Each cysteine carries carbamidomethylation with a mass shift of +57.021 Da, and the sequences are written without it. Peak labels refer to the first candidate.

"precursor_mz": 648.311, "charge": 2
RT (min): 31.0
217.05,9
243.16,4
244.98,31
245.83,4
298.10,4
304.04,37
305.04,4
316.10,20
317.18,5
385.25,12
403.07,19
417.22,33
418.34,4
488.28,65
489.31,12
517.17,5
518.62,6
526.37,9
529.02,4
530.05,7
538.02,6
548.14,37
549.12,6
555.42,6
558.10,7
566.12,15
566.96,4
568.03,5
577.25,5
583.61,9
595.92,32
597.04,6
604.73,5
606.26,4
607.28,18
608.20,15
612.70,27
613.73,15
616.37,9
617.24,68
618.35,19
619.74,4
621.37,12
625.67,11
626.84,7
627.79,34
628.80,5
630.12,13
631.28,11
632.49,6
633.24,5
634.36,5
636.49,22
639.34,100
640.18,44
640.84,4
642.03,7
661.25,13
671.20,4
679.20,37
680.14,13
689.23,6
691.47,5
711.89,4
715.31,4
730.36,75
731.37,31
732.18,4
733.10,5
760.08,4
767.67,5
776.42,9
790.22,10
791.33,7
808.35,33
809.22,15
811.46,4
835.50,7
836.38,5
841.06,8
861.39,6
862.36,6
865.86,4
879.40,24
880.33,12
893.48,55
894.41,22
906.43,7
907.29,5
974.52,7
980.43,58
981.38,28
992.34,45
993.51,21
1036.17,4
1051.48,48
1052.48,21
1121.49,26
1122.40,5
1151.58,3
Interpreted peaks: 304.04 y2, 417.22 y3, 488.28 y4, 617.24 y5, 730.36 y6, 893.48 y7, 980.43 y8, 1051.48 y9, 526.37 y9++, 244.98 b2, 316.10 b3, 403.07 b4, 566.12 b5, 679.20 b6, 808.35 b7, 879.40 b8, 992.34 b9, 1121.49 b10, 298.10 b3-H2O, 548.14 b5-H2O, 661.25 b6-H2O, 790.22 b7-H2O, 861.39 b8-H2O, 217.05 a2, 639.34 precursor-H2O++, 418.34 y3 isotope, 489.31 y4 isotope, 549.12 b5-H2O isotope, 566.96 b5 isotope, 618.35 y5 isotope, 680.14 b6 isotope, 731.37 y6 isotope, 809.22 b7 isotope, 880.33 b8 isotope, 894.41 y7 isotope, 981.38 y8 isotope, 993.51 b9 isotope, 1052.48 y9 isotope, 1122.40 b10 isotope
Call: DEASYLEAIER, confident, 99%
Calculated mass: 1294.6041 Da; Explained intensity: 67%; Backbone bonds with an ion: 9 of 10; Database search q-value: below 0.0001; From protein: Dihydroorotate dehydrogenase (pyrD, A0AAC9QSY9); Protein positions: 105-115; Taxon: Eubacterium limosum; Observed mass: 1294.607 Da; Residues the ladder does not order: D1-E2

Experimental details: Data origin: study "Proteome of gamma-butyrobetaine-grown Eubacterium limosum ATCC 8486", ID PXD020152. The biological source of the sample is Eubacterium limosum. Proteome of Eubacterium limosum grown on gamma-butyrobetaine to identify enzymes for its demethylation. Four biological replicate cultures were analyzed; comparison to lactate-grown cells comes from earlier datasets. Sample details: strain: ATCC 8486; genome: CP019962.1; material: cells; treatment: gamma-butyrobetaine as growth substrate; dose: 50 mM; medium: defined anaerobic low salt medium. Protease: trypsin. Measured on Orbitrap Fusion. Fragments were measured at unit resolution, so match them within 0.5 m/z.